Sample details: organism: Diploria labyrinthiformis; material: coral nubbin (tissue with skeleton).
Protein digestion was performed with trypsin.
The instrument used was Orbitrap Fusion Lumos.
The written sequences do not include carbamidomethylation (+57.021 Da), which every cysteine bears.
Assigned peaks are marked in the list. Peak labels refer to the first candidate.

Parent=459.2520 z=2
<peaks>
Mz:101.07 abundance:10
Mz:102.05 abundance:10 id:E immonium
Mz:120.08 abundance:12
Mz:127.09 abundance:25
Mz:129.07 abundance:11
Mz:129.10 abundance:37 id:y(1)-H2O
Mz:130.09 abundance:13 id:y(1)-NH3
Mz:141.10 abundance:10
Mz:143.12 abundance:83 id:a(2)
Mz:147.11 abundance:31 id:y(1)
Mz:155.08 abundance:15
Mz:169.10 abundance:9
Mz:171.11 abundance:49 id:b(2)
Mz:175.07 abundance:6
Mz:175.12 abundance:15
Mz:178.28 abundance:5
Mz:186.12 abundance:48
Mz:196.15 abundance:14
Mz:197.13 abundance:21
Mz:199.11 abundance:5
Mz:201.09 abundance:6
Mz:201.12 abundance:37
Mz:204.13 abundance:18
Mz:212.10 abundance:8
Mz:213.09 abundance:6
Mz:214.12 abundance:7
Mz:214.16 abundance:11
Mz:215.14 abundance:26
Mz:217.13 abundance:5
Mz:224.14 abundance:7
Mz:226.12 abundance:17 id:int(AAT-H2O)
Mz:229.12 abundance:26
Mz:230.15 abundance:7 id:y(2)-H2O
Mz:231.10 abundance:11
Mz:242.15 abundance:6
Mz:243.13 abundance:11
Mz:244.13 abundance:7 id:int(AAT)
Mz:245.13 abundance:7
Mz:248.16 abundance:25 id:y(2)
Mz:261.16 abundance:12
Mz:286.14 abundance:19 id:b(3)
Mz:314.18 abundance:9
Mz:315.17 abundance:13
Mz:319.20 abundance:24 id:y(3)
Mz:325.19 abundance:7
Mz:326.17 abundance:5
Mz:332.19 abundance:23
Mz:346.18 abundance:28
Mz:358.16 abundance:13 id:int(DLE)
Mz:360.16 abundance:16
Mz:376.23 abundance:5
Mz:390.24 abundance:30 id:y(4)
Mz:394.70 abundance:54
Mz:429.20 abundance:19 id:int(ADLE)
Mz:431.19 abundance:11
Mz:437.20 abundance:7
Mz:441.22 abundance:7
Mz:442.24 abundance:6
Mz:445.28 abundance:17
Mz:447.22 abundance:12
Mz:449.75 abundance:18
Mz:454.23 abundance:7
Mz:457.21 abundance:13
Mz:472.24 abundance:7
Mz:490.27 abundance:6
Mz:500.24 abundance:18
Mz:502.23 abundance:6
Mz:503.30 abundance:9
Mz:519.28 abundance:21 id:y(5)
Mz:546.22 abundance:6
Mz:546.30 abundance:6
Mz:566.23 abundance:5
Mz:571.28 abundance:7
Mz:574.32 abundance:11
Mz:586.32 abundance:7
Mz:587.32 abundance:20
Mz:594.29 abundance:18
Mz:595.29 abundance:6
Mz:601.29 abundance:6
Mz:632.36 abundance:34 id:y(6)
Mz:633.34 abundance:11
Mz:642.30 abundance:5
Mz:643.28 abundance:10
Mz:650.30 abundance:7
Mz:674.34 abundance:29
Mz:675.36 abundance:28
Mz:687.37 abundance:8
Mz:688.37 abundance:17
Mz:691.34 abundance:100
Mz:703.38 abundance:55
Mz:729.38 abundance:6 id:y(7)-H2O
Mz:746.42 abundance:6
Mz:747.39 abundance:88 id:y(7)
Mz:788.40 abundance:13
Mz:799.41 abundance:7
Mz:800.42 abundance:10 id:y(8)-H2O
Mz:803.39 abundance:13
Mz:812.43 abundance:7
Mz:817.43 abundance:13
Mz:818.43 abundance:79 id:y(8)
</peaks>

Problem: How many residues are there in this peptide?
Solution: 9 residues.

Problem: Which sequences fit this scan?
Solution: VADLEAATK (0.99)
Probable second peptide in the scan: QLTELQGK, 2+, precursor 458.76. Ions: y(2) 204.13, b(2) 242.15, y(3) 332.19, y(4) 445.28, b(4) 472.24, y(5) 574.32